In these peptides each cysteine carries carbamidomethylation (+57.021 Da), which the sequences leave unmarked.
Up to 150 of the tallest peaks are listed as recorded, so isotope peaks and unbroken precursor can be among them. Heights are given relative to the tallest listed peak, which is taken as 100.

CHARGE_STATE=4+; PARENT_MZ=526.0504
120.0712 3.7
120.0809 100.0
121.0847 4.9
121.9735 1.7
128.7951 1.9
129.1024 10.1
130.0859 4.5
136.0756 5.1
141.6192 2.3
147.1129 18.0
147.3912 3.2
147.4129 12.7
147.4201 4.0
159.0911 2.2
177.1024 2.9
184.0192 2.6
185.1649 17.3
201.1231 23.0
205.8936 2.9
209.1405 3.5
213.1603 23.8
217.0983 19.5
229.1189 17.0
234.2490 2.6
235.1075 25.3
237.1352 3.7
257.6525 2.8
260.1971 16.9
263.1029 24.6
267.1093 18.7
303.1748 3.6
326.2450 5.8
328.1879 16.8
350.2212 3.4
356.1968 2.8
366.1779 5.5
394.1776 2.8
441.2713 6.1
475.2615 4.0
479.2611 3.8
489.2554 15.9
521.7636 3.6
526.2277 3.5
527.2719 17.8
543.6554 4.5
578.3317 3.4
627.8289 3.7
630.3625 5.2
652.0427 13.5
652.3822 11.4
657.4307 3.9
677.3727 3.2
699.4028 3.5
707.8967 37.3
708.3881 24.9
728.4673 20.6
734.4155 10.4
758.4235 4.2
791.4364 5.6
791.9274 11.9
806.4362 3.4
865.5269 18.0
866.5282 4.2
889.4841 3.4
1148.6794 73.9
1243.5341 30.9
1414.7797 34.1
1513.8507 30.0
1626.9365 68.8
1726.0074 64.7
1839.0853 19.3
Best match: FDIVLVHEPSVHAVNAILK
Conf.: 99%
PTMs: none; Molecular formula: C98H157N25O26; Monoisotopic mass: 2100.1732 Da; Precursor error: -0.3 ppm; Intensity explained: 76%; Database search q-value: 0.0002; Protein match: 5'-nucleotidase (LOC113508579, A0A7E5X2R7); Observed mass: 2100.172 Da; Order taken from the database: H7-E8, P9-V11, V14-I17
What each peak is:
120.08  immonium F
121.08  immonium F 13C
129.10  y1-H2O
130.09  y1-NH3
147.11  y1
185.16  int(IV-CO)
201.12  int(DI-CO)
209.14  int(VH-CO)
213.16  int(IV)
229.12  int(DI)
235.11  a2
237.14  int(VH)
260.20  y2
263.10  b2
267.11  int(HE)
326.25  int(IVL)
328.19  int(DIV)
350.22  int(LVH)
366.18  int(VHE)
441.27  int(DIVL)
479.26  int(LVHE)
630.36  y12-H2O++
652.04  y18+++
652.38  y18+++ 13C
657.43  y6
707.90  y13++
728.47  y7
865.53  y8
866.53  y8 13C
1148.68  y11
1414.78  y13
1513.85  y14
1626.94  y15
1726.01  y16
1839.09  y17

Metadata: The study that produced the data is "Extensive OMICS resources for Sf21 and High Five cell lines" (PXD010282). Species in the dataset: Spodoptera frugiperda and Trichoplusia ni. Recorded for this sample: strain: High Five; material: cells; extract: tryptic peptides, high pH reversed-phase prefractionated; method: MaxQuant Andromeda peak list, HCD FTMS. enzyme=trypsin. Multiply charged fragments may be listed at their singly charged m/z, since the data were charge-deconvoluted.